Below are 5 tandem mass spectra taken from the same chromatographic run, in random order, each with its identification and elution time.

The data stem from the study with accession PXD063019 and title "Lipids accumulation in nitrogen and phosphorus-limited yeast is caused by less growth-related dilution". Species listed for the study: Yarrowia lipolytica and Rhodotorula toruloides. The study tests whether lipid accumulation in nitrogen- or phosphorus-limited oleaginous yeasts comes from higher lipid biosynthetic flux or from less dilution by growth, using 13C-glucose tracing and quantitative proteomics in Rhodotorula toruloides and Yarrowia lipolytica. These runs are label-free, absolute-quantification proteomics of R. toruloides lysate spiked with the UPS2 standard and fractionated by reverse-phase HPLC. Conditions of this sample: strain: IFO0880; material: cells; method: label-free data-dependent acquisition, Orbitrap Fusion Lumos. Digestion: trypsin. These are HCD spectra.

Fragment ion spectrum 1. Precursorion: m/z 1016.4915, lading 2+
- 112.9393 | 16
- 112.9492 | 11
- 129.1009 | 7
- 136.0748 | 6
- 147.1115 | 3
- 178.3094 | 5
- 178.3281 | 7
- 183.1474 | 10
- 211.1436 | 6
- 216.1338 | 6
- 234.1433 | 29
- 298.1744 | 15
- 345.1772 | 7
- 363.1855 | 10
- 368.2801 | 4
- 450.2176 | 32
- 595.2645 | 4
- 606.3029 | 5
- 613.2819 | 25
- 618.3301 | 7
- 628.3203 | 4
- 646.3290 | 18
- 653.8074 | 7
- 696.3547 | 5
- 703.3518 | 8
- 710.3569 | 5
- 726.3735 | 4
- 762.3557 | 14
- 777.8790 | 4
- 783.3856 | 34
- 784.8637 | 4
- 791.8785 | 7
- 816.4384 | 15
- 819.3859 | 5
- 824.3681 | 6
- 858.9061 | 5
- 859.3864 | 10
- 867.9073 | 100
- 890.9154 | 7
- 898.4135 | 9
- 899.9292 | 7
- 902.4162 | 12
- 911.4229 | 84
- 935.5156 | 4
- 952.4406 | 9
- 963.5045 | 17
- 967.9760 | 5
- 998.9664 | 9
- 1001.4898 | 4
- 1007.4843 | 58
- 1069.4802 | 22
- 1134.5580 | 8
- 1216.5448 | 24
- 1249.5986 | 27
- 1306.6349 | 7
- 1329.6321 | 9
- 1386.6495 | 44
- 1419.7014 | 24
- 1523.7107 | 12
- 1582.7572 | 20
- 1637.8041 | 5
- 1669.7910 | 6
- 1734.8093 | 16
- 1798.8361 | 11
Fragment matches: y1 +K = 147.1115 | y2 +S = 234.1433 | y3 +E = 363.1855 | y4 +S = 450.2176 | y5 +Y = 613.2819 | y6 +L = 726.3735 | y7 +G = 783.3856 | y8 +D = 898.4135 | y10 +GN = 1069.4802 | y11 +F = 1216.5448 | y12 +L = 1329.6321 | y13 +G = 1386.6495 | y14 +H = 1523.7107 | y14^2 = 762.3557 | y15^2 +N = 819.3859 | y16 +P = 1734.8093 | y16^2 = 867.9073 | y17^2 +S = 911.4229 | y18^2 +L = 967.9760 | b2 +PL = 211.1436 | b3 +S = 298.1744 | b6 +PNH = 646.3290 | b7 +G = 703.3518 | b8 +L = 816.4384 | b9 +F = 963.5045 | b11 +GN = 1134.5580 | b12 +D = 1249.5986 | b13 +G = 1306.6349 | b13^2 = 653.8074 | b14 +L = 1419.7014 | b14^2 = 710.3569 | b15 +Y = 1582.7572 | b15^2 = 791.8785 | b16 +S = 1669.7910 | b17 +E = 1798.8361 | b17^2 = 899.9292 | y1-18 = 129.1009 | y2-18 = 216.1338 | y3-18 = 345.1772 | y5-18 = 595.2645 | y16-18^2 = 858.9061 | y16-17^2 = 859.3864 | y17-18^2 = 902.4162 | b6-18 = 628.3203 | b17-18^2 = 890.9154 | a2 = 183.1474 | parent-18^2 = 1007.4843 | immonium Y = 136.0748
Possible sequences:
1. PLSPNHGLFGNDGLYSESK [secure]
RT: 75.3 min

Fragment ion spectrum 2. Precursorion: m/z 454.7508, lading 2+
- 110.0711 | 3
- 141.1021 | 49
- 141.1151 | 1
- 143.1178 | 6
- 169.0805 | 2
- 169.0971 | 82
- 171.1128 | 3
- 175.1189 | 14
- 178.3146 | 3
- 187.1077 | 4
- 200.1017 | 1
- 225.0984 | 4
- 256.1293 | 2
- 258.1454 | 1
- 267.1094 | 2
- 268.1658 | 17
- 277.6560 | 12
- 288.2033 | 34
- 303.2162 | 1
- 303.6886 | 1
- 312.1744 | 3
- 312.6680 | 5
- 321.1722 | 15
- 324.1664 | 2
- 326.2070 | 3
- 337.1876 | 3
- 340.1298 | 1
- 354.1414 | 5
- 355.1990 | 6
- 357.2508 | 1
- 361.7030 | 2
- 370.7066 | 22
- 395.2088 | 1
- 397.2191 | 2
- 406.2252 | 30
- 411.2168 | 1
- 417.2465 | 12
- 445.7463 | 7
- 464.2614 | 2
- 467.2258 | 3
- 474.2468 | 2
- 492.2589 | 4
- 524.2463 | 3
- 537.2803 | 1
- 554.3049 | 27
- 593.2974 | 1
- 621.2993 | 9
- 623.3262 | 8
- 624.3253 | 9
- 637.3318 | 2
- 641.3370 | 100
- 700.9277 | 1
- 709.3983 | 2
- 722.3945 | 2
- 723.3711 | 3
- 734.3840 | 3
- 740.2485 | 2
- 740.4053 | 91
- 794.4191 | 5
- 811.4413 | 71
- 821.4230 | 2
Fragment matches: y1 +R = 175.1189 | y2 +I = 288.2033 | y3 +E = 417.2465 | y4 +H = 554.3049 | y4^2 = 277.6560 | y5 +S = 641.3370 | y5^2 = 321.1722 | y6 +V = 740.4053 | y6^2 = 370.7066 | y7 +A = 811.4413 | y7^2 = 406.2252 | b2 +PA = 169.0971 | b3 +V = 268.1658 | b4 +S = 355.1990 | b5 +H = 492.2589 | b6 +E = 621.2993 | b7 +I = 734.3840 | y4-17 = 537.2803 | y5-18 = 623.3262 | y6-18 = 722.3945 | y6-18^2 = 361.7030 | y7-17 = 794.4191 | y7-18^2 = 397.2191 | b4-18 = 337.1876 | b5-18 = 474.2468 | a2 = 141.1021 | a5 = 464.2614 | parent-18^2 = 445.7463 | internal-AV-28 = 143.1178 | internal-AV = 171.1128 | internal-VS = 187.1077 | internal-SH = 225.0984 | internal-AVS = 258.1454 | internal-HE = 267.1094 | internal-VSH = 324.1664 | internal-SHE = 354.1414 | internal-SHEI = 467.2258 | immonium H = 110.0711
Possible sequences:
1. PAVSHEIR [secure]
RT: 56.0 min

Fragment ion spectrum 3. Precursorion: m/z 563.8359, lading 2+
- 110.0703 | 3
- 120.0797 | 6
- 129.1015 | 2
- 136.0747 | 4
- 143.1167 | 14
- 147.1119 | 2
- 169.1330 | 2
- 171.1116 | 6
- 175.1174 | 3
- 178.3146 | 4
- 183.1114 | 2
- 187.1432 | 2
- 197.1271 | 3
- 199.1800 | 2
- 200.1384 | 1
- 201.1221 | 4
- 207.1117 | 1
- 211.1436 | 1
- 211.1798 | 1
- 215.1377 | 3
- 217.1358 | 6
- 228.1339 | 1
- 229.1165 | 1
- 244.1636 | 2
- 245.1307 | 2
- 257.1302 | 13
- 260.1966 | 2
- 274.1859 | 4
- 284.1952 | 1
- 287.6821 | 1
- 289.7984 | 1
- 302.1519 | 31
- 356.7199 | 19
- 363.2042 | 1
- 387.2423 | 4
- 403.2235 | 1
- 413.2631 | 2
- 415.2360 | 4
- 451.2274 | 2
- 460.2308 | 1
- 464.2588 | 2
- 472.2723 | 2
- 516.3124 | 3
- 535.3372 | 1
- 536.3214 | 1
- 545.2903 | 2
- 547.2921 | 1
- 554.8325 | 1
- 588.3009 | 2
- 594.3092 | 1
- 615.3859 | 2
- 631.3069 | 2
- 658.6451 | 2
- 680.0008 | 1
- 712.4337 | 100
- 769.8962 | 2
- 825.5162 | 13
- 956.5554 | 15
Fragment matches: y1 +R = 175.1174 | y2 +V = 274.1859 | y3 +E = 403.2235 | y4 +L = 516.3124 | y5 +V = 615.3859 | y6 +P = 712.4337 | y6^2 = 356.7199 | y7 +L = 825.5162 | y7^2 = 413.2631 | y8 +M = 956.5554 | b2 +GI = 171.1116 | b3 +M = 302.1519 | b4 +L = 415.2360 | a2 = 143.1167 | a4 = 387.2423 | parent-18^2 = 554.8325 | internal-PV-28 = 169.1330 | internal-PV = 197.1271 | internal-EV-28 = 201.1221 | internal-LP = 211.1436 | internal-IM-28 = 217.1358 | internal-EV = 229.1165 | internal-IM = 245.1307
Possible sequences:
1. GIMLPVLEVR [secure]
RT: 82.9 min

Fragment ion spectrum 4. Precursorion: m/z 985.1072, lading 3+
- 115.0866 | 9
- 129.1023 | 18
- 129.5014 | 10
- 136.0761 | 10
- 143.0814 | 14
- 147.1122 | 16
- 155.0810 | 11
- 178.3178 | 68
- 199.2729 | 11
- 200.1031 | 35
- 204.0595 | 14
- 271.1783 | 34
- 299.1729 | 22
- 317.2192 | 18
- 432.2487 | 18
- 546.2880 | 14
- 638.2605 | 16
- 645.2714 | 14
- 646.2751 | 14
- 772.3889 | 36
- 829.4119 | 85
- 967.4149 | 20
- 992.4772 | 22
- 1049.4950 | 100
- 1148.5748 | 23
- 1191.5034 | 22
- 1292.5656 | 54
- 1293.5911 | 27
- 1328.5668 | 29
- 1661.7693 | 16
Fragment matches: y1 +K = 147.1122 | y3 +GL = 317.2192 | y4 +D = 432.2487 | y5 +N = 546.2880 | y7 +PE = 772.3889 | y8 +G = 829.4119 | y9 +Y = 992.4772 | y10 +G = 1049.4950 | y11 +V = 1148.5748 | y15 = 1661.7693 | b2 +AA = 143.0814 | b3 +G = 200.1031 | b4 +V = 299.1729 | b12 = 1191.5034 | b13 +T = 1292.5656 | y1-18 = 129.1023 | a2 = 115.0866 | a4 = 271.1783 | internal-GP = 155.0810 | immonium Y = 136.0761
Possible sequences:
1. AAGVAADVGHC[Nethylmaleimide]NTPSTC[Nethylmaleimide]VGYGPENDGLK [secure]
RT: 61.8 min

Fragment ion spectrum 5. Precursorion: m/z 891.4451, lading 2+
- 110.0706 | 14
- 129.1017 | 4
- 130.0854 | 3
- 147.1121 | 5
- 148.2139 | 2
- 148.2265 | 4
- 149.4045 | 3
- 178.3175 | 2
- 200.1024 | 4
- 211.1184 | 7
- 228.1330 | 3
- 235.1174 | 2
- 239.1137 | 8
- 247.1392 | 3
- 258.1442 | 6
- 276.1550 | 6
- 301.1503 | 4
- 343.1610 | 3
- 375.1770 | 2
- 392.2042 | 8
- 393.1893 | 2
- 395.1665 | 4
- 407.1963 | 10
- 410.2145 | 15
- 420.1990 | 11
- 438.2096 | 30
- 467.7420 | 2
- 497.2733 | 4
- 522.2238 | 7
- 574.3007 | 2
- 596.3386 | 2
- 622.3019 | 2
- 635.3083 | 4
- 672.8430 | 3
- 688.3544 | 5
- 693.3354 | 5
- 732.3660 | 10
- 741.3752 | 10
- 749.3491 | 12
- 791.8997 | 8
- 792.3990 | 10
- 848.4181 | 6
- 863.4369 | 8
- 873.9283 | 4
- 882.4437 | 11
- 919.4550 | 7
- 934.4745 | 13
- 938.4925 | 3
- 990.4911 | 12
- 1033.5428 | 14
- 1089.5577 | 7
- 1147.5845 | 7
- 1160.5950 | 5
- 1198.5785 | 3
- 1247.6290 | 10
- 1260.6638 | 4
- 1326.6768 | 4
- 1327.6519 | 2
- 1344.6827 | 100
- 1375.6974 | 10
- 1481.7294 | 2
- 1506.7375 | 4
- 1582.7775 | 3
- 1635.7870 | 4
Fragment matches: y1 +K = 147.1121 | y2 +E = 276.1550 | y3 +M = 407.1963 | y4 +D = 522.2238 | y5 +L = 635.3083 | y6 +N = 749.3491 | y7 +V = 848.4181 | y8 +A = 919.4550 | y9 +A = 990.4911 | y10 +V = 1089.5577 | y11 +A = 1160.5950 | y12 +S = 1247.6290 | y13 +P = 1344.6827 | y13^2 = 672.8430 | y14 +H = 1481.7294 | y14^2 = 741.3752 | y15 +T = 1582.7775 | y15^2 = 791.8997 | b2 +AQ = 200.1024 | b3 +T = 301.1503 | b4 +H = 438.2096 | b7 +PSA = 693.3354 | b8 +V = 792.3990 | b9 +A = 863.4369 | b10 +A = 934.4745 | b10^2 = 467.7420 | b11 +V = 1033.5428 | b12 +N = 1147.5845 | b12^2 = 574.3007 | b13 +L = 1260.6638 | b14 +D = 1375.6974 | b14^2 = 688.3544 | b15 +M = 1506.7375 | b16 +E = 1635.7870 | y1-18 = 129.1017 | y1-17 = 130.0854 | y2-18 = 258.1442 | y13-18 = 1326.6768 | y13-17 = 1327.6519 | y14-18^2 = 732.3660 | b4-18 = 420.1990 | a4 = 410.2145 | parent-18^2 = 882.4437 | internal-TH-28 = 211.1184 | internal-NL = 228.1330 | internal-HP = 235.1174 | internal-TH = 239.1137 | internal-NLD = 343.1610 | internal-HPSA = 393.1893 | internal-PSAVAA = 497.2733 | immonium H = 110.0706
Possible sequences:
1. AQTHPSAVAAVNLDMEK [secure]
RT: 49.4 min